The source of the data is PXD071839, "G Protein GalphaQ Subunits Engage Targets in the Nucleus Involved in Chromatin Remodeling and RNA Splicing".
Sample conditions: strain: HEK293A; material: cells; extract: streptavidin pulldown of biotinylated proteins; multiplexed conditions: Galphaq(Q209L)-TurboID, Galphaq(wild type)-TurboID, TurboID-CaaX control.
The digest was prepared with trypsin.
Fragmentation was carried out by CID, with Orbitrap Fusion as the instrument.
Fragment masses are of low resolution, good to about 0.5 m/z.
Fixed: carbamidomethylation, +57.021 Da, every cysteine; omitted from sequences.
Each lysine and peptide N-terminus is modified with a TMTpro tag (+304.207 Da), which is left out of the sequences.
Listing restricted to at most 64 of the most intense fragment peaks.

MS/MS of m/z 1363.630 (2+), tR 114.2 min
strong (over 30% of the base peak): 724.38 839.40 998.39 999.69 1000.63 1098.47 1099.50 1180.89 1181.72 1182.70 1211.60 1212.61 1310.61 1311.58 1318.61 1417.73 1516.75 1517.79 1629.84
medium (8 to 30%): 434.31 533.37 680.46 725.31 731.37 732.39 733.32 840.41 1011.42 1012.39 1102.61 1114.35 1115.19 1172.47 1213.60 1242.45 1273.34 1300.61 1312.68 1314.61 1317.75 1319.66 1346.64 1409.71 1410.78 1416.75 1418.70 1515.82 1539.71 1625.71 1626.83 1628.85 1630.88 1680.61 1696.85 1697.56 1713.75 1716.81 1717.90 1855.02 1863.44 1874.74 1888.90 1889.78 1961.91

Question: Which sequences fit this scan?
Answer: {"EVFSSCSSEVVLSGDDEEYQR": "99%"}

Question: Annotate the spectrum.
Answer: [(434.31, "b1"), (533.37, "b2"), (680.46, "b3"), (724.38, "y5"), (725.31, "y5 isotope"), (839.40, "y6"), (840.41, "y6 isotope"), (1011.42, "y8"), (1012.39, "y8 isotope"), (1098.47, "y9"), (1099.50, "y9 isotope"), (1211.60, "y10"), (1212.61, "y10 isotope"), (1300.61, "b9-NH3"), (1310.61, "y11"), (1311.58, "y11 isotope"), (1317.75, "b9"), (1409.71, "y12"), (1416.75, "b10"), (1515.82, "b11"), (1625.71, "y14"), (1626.83, "y14 isotope"), (1628.85, "b12")]

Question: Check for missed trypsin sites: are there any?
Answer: No.

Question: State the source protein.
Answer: Neuroblast differentiation-associated protein AHNAK (AHNAK, Q09666), residues 103 to 123.

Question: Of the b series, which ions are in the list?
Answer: b1, b2, b3, b9, b10, b11 and b12.

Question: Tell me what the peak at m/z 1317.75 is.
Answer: At m/z 1317.75: b9, corresponding to the first 9 residues (EVFSSCSSE), charge 1+.